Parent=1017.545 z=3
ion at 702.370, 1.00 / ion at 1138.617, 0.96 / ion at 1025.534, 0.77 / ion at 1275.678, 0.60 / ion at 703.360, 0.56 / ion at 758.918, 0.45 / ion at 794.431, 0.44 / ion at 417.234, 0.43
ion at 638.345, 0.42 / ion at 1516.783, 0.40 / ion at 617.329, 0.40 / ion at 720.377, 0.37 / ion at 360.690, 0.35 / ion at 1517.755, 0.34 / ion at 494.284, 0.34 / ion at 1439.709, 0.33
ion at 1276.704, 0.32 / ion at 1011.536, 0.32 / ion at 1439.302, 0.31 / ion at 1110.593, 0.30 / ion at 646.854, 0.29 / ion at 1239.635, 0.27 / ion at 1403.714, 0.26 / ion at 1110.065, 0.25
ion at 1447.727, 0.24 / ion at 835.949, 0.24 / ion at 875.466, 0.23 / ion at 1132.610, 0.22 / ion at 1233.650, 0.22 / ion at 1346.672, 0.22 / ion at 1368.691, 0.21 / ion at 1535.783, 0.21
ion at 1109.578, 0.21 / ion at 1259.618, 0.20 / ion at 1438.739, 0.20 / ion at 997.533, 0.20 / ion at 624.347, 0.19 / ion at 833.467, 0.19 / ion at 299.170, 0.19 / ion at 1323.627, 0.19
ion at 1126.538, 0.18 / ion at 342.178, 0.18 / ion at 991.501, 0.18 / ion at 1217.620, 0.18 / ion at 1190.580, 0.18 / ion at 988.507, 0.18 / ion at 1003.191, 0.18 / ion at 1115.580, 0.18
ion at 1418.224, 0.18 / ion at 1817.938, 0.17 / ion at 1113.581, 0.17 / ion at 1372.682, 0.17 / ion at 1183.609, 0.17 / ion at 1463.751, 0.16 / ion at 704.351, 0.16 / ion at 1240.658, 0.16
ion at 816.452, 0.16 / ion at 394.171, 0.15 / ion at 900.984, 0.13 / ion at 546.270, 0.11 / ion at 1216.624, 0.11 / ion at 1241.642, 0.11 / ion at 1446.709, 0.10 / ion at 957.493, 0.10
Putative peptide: GQVE[Methyl]QIRGE[Methyl]IHQLATETGLEIPEYRR
Confidence: very low
Competing matches: GQVEQIR[Methyl]GE[Methyl]IHQLATETGLEIPEYRR - very low
Observed mass: 3049.613 Da
Peaks accounted for (first sequence):
ion at 702.370, 1.00 b12++ / ion at 1138.617, 0.96 b10 / ion at 1025.534, 0.77 b9 / ion at 1275.678, 0.60 b11 / ion at 703.360, 0.56 y5-NH3 / ion at 758.918, 0.45 b13++ / ion at 794.431, 0.44 b14++ / ion at 417.234, 0.43 y6++
ion at 638.345, 0.42 b11++ / ion at 1516.783, 0.40 y13-H2O / ion at 617.329, 0.40 y10++ / ion at 720.377, 0.37 y5 / ion at 360.690, 0.35 y5++ / ion at 1517.755, 0.34 y13-NH3 / ion at 494.284, 0.34 y3 / ion at 1439.709, 0.33 ?
ion at 1276.704, 0.32 ? / ion at 1011.536, 0.32 prec-H2O+++ / ion at 1439.302, 0.31 ? / ion at 1110.593, 0.30 ? / ion at 646.854, 0.29 ? / ion at 1239.635, 0.27 y21-NH3++ / ion at 1403.714, 0.26 b12 / ion at 1110.065, 0.25 ?
ion at 1447.727, 0.24 ? / ion at 835.949, 0.24 b15-H2O++ / ion at 875.466, 0.23 ? / ion at 1132.610, 0.22 y9 / ion at 1233.650, 0.22 y10 / ion at 1346.672, 0.22 ? / ion at 1368.691, 0.21 ? / ion at 1535.783, 0.21 ?
ion at 1109.578, 0.21 b20++ / ion at 1259.618, 0.20 ? / ion at 1438.739, 0.20 b25++ / ion at 997.533, 0.20 a9 / ion at 624.347, 0.19 ? / ion at 833.467, 0.19 y6 / ion at 299.170, 0.19 ? / ion at 1323.627, 0.19 ?
ion at 1126.538, 0.18 ? / ion at 342.178, 0.18 ? / ion at 991.501, 0.18 ? / ion at 1217.620, 0.18 ? / ion at 1190.580, 0.18 ? / ion at 988.507, 0.18 b18++ / ion at 1003.191, 0.18 ? / ion at 1115.580, 0.18 y9-NH3
ion at 1418.224, 0.18 ? / ion at 1817.938, 0.17 b16 / ion at 1113.581, 0.17 y19++ / ion at 1372.682, 0.17 ? / ion at 1183.609, 0.17 ? / ion at 1463.751, 0.16 y12 / ion at 704.351, 0.16 ? / ion at 1240.658, 0.16 ?
ion at 816.452, 0.16 y6-NH3 / ion at 394.171, 0.15 ? / ion at 900.984, 0.13 b16-NH3++ / ion at 546.270, 0.11 ? / ion at 1216.624, 0.11 y10-NH3 / ion at 1241.642, 0.11 ? / ion at 1446.709, 0.10 y12-NH3 / ion at 957.493, 0.10 ?

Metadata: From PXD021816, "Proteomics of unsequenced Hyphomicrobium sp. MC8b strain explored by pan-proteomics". The sample is from Hyphomicrobium sp. MC8b. Experimental condition: strain: MC8b; material: cells; medium: mineral minimal medium; time: exponential phase; genome: PRJEB40967. The peptides come from proteins digested with trypsin. Spectrometer: Q Exactive HF.